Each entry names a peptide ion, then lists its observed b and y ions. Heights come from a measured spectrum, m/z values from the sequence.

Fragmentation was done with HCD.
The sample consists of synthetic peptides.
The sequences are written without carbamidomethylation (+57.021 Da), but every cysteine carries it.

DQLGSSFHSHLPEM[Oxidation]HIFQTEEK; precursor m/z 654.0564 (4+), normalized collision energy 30
* 147.113 -> 10 <y1>
* 244.093 -> 100 <b2>
* 276.155 -> 14 <y2>
* 357.177 -> 8 <b3>
* 405.198 -> 2 <y3>
* 506.246 -> 6 <y4>
* 516.261 -> 6 <y8(2+)>
* 548.744 -> 1 <b10(2+)>
* 589.779 -> 9 <y9(2+)>
* 626.965 -> 6 <y15(3+)>
* 634.304 -> 6 <y5>
* 653.812 -> 16 <b12(2+)>
* 654.300 -> 66 <y10(2+)>
* 675.988 -> 4 <y16(3+)>
* 702.827 -> 32 <y11(2+)>
* 703.327 -> 21 <b18(3+)>
* 704.998 -> 7 <y17(3+)>
* 734.009 -> 13 <y18(3+)>
* 735.331 -> 2 <b7>
* 753.016 -> 80 <y19(3+)>
* 759.369 -> 9 <y12(2+)>
* 781.373 -> 38 <y6>
* 790.711 -> 65 <y20(3+)>
* 827.898 -> 5 <y13(2+)>
* 860.381 -> 1 <b15(2+)>
* 871.414 -> 9 <y14(2+)>
* 894.457 -> 13 <y7>
* 939.944 -> 8 <y15(2+)>
* 1013.478 -> 1 <y16(2+)>
* 1031.516 -> 7 <y8>
* 1056.994 -> 2 <y17(2+)>
* 1129.021 -> 1 <y19(2+)>
* 1404.646 -> 5 <y11>

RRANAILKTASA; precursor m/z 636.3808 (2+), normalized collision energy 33
* 177.087 -> 15 <y2>
* 462.299 -> 100 <b8(2+)>
* 477.267 -> 21 <y5>
* 512.822 -> 30 <b9(2+)>
* 548.341 -> 80 <b10(2+)>
* 591.857 -> 44 <b11(2+)>
* 795.495 -> 19 <b7>

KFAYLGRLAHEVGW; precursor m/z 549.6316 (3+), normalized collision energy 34
* 205.097 -> 65 <y1>
* 262.119 -> 100 <y2>
* 276.171 -> 9 <b2>
* 347.208 -> 4 <b3>
* 361.187 -> 8 <y3>
* 490.230 -> 3 <y4>
* 510.271 -> 3 <b4>
* 510.803 -> 13 <b9(2+)>
* 569.312 -> 4 <y10(2+)>
* 579.333 -> 75 <b10(2+)>
* 623.355 -> 3 <b5>
* 627.289 -> 7 <y5>
* 643.854 -> 87 <b11(2+)>
* 650.844 -> 9 <y11(2+)>
* 686.362 -> 21 <y12(2+)>
* 693.388 -> 18 <b12(2+)>
* 721.899 -> 19 <b13(2+)>
* 759.896 -> 24 <y13(2+)>
* 836.478 -> 2 <b7>
* 967.511 -> 1 <y8>
* 1020.599 -> 8 <b9>
* 1024.532 -> 8 <y9>
* 1137.616 -> 5 <y10>
* 1300.680 -> 2 <y11>

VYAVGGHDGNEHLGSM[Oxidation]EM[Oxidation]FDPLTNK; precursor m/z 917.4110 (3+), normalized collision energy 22
* 261.156 -> 11 <y2>
* 263.139 -> 19 <b2>
* 334.176 -> 26 <b3>
* 362.203 -> 15 <y3>
* 433.245 -> 9 <b4>
* 572.340 -> 82 <y5>
* 618.773 -> 21 <b12(2+)>
* 675.315 -> 29 <b13(2+)>
* 684.346 -> 6 <b7>
* 703.826 -> 4 <b14(2+)>
* 757.847 -> 11 <y13(2+)>
* 799.373 -> 6 <b8>
* 820.860 -> 4 <b16(2+)>
* 826.376 -> 4 <y14(2+)>
* 958.899 -> 8 <b18(2+)>
* 976.430 -> 9 <y17(2+)>
* 1033.943 -> 9 <y18(2+)>
* 1089.946 -> 100 <b20(2+)>
* 1102.473 -> 13 <y19(2+)>
* 1130.984 -> 13 <y20(2+)>
* 1159.494 -> 41 <y21(2+)>
* 1195.015 -> 7 <b22(2+)>
* 1209.028 -> 9 <y22(2+)>
* 1236.539 -> 11 <b12>
* 1244.547 -> 16 <y23(2+)>
* 1245.539 -> 6 <b23(2+)>
* 1344.581 -> 5 <y11>
* 1401.603 -> 8 <y12>

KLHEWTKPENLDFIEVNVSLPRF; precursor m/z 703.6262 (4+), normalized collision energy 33
* 127.087 -> 1 <b3(3+)>
* 166.086 -> 9 <y1>
* 210.124 -> 1 <y3(2+)>
* 242.186 -> 4 <b2>
* 266.666 -> 1 <y4(2+)>
* 310.182 -> 1 <y5(2+)>
* 322.187 -> 2 <y2>
* 359.716 -> 1 <y6(2+)>
* 379.245 -> 5 <b3>
* 416.737 -> 1 <y7(2+)>
* 419.240 -> 33 <y3>
* 466.272 -> 1 <y8(2+)>
* 497.925 -> 5 <b12(3+)>
* 508.288 -> 6 <b4>
* 532.324 -> 21 <y4>
* 546.947 -> 2 <b13(3+)>
* 575.306 -> 1 <b9(2+)>
* 619.356 -> 100 <y5>
* 627.656 -> 1 <b15(3+)>
* 632.328 -> 3 <b10(2+)>
* 688.870 -> 4 <b11(2+)>
* 694.367 -> 5 <b5>
* 718.425 -> 22 <y6>
* 731.716 -> 2 <b18(3+)>
* 746.383 -> 23 <b12(2+)>
* 795.415 -> 5 <b6>
* 798.422 -> 2 <b20(3+)>
* 819.917 -> 35 <b13(2+)>
* 832.468 -> 28 <y7>
* 857.439 -> 1 <y21(3+)>
* 876.459 -> 18 <b14(2+)>
* 923.510 -> 4 <b7>
* 931.536 -> 4 <y8>
* 940.981 -> 24 <b15(2+)>
* 990.515 -> 6 <b16(2+)>
* 1047.536 -> 4 <b17(2+)>
* 1060.579 -> 2 <y9>

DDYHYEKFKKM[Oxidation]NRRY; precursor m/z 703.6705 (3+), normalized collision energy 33
* 231.061 -> 11 <b2>
* 338.182 -> 4 <y2>
* 531.183 -> 29 <b4>
* 579.814 -> 5 <y8(2+)>
* 613.777 -> 3 <b9(2+)>
* 643.861 -> 15 <y9(2+)>
* 694.247 -> 7 <b5>
* 708.382 -> 51 <y10(2+)>
* 789.914 -> 100 <y11(2+)>
* 823.289 -> 5 <b6>
* 858.444 -> 24 <y12(2+)>

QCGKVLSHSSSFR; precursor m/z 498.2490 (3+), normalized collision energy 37
* 175.119 -> 16 <y1>
* 289.096 -> 1 <b2>
* 322.187 -> 1 <y2>
* 360.675 -> 25 <y6(2+)>
* 404.191 -> 13 <y7(2+)>
* 409.219 -> 6 <y3>
* 460.733 -> 7 <y8(2+)>
* 496.251 -> 38 <y4>
* 510.267 -> 8 <y9(2+)>
* 583.283 -> 100 <y5>
* 602.825 -> 6 <y11(2+)>
* 720.342 -> 24 <y6>
* 807.374 -> 33 <y7>
* 920.458 -> 17 <y8>
* 1019.527 -> 7 <y9>

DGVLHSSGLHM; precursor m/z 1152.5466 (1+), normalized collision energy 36
* 173.056 -> 2 <b2>
* 272.124 -> 37 <b3>
* 287.117 -> 92 <y2>
* 385.208 -> 8 <b4>
* 400.201 -> 9 <y3>
* 457.223 -> 16 <y4>
* 522.267 -> 92 <b5>
* 544.255 -> 47 <y5>
* 609.299 -> 66 <b6>
* 631.287 -> 100 <y6>
* 696.331 -> 21 <b7>
* 753.353 -> 83 <b8>
* 768.346 -> 75 <y7>
* 866.437 -> 90 <b9>
* 881.430 -> 29 <y8>
* 980.498 -> 3 <y9>
* 1003.496 -> 45 <b10>
* 1037.520 -> 32 <y10>

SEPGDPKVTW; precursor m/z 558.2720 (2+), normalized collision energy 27
* 205.097 -> 4 <y1>
* 217.082 -> 10 <b2>
* 306.145 -> 4 <y2>
* 314.135 -> 1 <b3>
* 405.213 -> 1 <y3>
* 450.235 -> 100 <y8(2+)>
* 486.183 -> 1 <b5>
* 514.756 -> 1 <y9(2+)>
* 533.308 -> 1 <y4>
* 630.361 -> 10 <y5>
* 745.388 -> 1 <y6>
* 802.409 -> 4 <y7>
* 810.399 -> 1 <b8>
* 899.462 -> 19 <y8>
* 911.447 -> 1 <b9>

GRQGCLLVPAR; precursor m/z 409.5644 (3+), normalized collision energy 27
* 172.108 -> 11 <y3(2+)>
* 175.119 -> 31 <y1>
* 200.109 -> 1 <b4(2+)>
* 214.130 -> 3 <b2>
* 221.642 -> 2 <y4(2+)>
* 246.156 -> 3 <y2>
* 280.124 -> 5 <b5(2+)>
* 336.666 -> 11 <b6(2+)>
* 342.188 -> 1 <b3>
* 343.209 -> 100 <y3>
* 393.208 -> 5 <b7(2+)>
* 399.210 -> 3 <b4>
* 414.742 -> 1 <y7(2+)>
* 442.277 -> 55 <y4>
* 442.742 -> 1 <b8(2+)>
* 555.361 -> 31 <y5>
* 559.241 -> 19 <b5>
* 668.445 -> 4 <y6>
* 672.325 -> 31 <b6>
* 785.409 -> 26 <b7>
* 884.477 -> 2 <b8>
* 885.497 -> 1 <y8>

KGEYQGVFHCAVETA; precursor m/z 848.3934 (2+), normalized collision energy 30
* 186.124 -> 4 <b2>
* 191.103 -> 13 <y2>
* 315.166 -> 9 <b3>
* 478.230 -> 4 <b4>
* 523.756 -> 28 <b9(2+)>
* 603.772 -> 64 <b10(2+)>
* 606.288 -> 7 <b5>
* 639.290 -> 100 <b11(2+)>
* 688.824 -> 48 <b12(2+)>
* 753.346 -> 54 <b13(2+)>
* 762.378 -> 15 <b7>
* 787.340 -> 6 <y7>
* 803.870 -> 14 <b14(2+)>
* 909.446 -> 27 <b8>
* 934.409 -> 5 <y8>
* 1046.505 -> 27 <b9>
* 1090.499 -> 6 <y10>
* 1206.536 -> 5 <b10>
* 1277.573 -> 9 <b11>
* 1376.642 -> 7 <b12>

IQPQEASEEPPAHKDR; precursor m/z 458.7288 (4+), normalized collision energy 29
* 175.119 -> 8 <y1>
* 242.150 -> 15 <b2>
* 274.152 -> 2 <y7(3+)>
* 278.154 -> 2 <y4(2+)>
* 290.146 -> 4 <y2>
* 362.198 -> 14 <y6(2+)>
* 410.725 -> 100 <y7(2+)>
* 418.241 -> 5 <y3>
* 467.261 -> 12 <b4>
* 475.246 -> 6 <y8(2+)>
* 530.922 -> 13 <y14(3+)>
* 539.767 -> 8 <y9(2+)>
* 555.300 -> 7 <y4>
* 583.283 -> 44 <y10(2+)>
* 596.304 -> 22 <b5>
* 618.802 -> 7 <y11(2+)>
* 626.337 -> 3 <y5>
* 667.341 -> 5 <b6>
* 683.323 -> 3 <y12(2+)>
* 723.390 -> 18 <y6>
* 747.353 -> 1 <y13(2+)>
* 820.442 -> 21 <y7>

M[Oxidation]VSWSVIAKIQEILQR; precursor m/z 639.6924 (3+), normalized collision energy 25
* 175.119 -> 2 <y1>
* 247.111 -> 26 <b2>
* 303.178 -> 1 <y2>
* 334.143 -> 11 <b3>
* 416.262 -> 2 <y3>
* 514.317 -> 4 <y8(2+)>
* 529.346 -> 2 <y4>
* 549.835 -> 10 <y9(2+)>
* 606.377 -> 19 <y10(2+)>
* 630.344 -> 1 <b11(2+)>
* 655.911 -> 11 <y11(2+)>
* 658.388 -> 5 <y5>
* 699.427 -> 41 <y12(2+)>
* 706.323 -> 1 <b6>
* 786.447 -> 8 <y6>
* 792.467 -> 36 <y13(2+)>
* 835.983 -> 100 <y14(2+)>
* 885.517 -> 6 <y15(2+)>
* 899.531 -> 4 <y7>
* 1027.626 -> 1 <y8>
* 1098.663 -> 1 <y9>